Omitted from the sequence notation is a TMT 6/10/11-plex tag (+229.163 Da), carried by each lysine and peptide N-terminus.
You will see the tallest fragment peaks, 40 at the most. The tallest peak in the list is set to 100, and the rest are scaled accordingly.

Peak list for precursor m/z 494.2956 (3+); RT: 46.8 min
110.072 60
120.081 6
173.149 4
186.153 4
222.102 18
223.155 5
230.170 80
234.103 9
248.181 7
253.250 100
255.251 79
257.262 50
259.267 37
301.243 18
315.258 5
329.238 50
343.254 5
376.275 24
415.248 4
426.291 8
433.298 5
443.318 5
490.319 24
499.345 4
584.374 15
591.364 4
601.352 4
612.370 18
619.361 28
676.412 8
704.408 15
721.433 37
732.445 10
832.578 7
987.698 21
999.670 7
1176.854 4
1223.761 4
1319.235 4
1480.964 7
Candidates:
1) VPWHIEGGK 0.99
Calculated monoisotopic mass: 1479.8604 Da | Intensity explained: 43% | Bonds covered: 8 of 8 | Neutral mass: 1479.865 Da
Peaks accounted for: 110.072: imm H | 230.170: tag ion | 301.243: a1 | 329.238: b1 | 376.275: y1 | 426.291: b2 | 433.298: y2 | 490.319: y3 | 584.374: a3 | 601.352: y4-H2O | 612.370: b3 | 619.361: y4 | 732.445: y5

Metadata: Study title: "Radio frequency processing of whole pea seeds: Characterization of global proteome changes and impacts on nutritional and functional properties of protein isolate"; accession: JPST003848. Organism: Lathyrus oleraceus subsp. oleraceus. Sample conditions: material: seed protein isolate. Peptides were generated by digestion with trypsin. Spectrometer: Q Exactive.